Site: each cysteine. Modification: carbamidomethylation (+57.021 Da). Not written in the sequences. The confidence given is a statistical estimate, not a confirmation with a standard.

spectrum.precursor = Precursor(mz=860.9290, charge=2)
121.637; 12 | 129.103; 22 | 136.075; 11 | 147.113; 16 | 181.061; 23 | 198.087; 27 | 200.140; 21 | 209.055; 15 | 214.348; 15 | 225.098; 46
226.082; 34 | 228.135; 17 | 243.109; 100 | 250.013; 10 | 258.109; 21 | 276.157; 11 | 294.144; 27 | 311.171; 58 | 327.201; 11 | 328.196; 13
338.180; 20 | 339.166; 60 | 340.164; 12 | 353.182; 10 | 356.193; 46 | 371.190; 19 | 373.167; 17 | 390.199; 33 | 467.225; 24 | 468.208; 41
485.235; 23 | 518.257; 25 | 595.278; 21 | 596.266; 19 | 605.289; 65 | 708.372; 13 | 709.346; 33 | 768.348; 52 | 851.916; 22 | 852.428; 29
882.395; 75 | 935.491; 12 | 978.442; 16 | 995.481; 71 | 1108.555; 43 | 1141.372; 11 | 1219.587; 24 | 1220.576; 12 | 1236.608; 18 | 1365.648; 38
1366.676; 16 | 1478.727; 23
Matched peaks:
y1 +K 147.113
y2 +E 276.157
y3 +N 390.199
y4 +Q 518.257
y5 +S 605.289
y6 +Y 768.348
y7 +N 882.395
y8 +L 995.481
y9 +L 1108.555
y10 +Q 1236.608
y11 +E 1365.648
y12 +I 1478.727
b2 +QN 243.109
b3 +I 356.193
b4 +E 485.235
y1-H2O 129.103
y3-NH3 373.167
y8-NH3 978.442
y10-NH3 1219.587
b2-H2O 225.098
b2-NH3 226.082
b3-H2O 338.180
b3-NH3 339.166
b4-H2O 467.225
b4-NH3 468.208
b5-H2O 595.278
b5-NH3 596.266
b6-H2O 708.372
b6-NH3 709.346
b8-H2O 935.491
a3 328.196
prec-H2O 2+ 851.916
int NI-CO 200.140
int NI 228.135
int EQ 258.109
int IEQ-H2O 353.182
int IEQ 371.190
imm Y 136.075
Top candidate: QNIEQLLNYSQNEK
Probability: 99%
Alternative assignments: n/a
PTMs: none; Calculated mass: 1719.8428 Da; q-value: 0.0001; Source protein: FAD/NAD(P)-binding domain-containing protein (ASPBRDRAFT_122481, A0A1L9UQ54); Precursor neutral mass: 1719.843 Da; Order not shown by the fragments: Q1-N2

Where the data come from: Species: Aspergillus brasiliensis CBS 101740. Sample details: strain: CBS 101740; material: conidia; treatment: untreated control; dose: 0 J/cm2. Peptides were produced with trypsin as the protease. Instrument used: Q Exactive HF.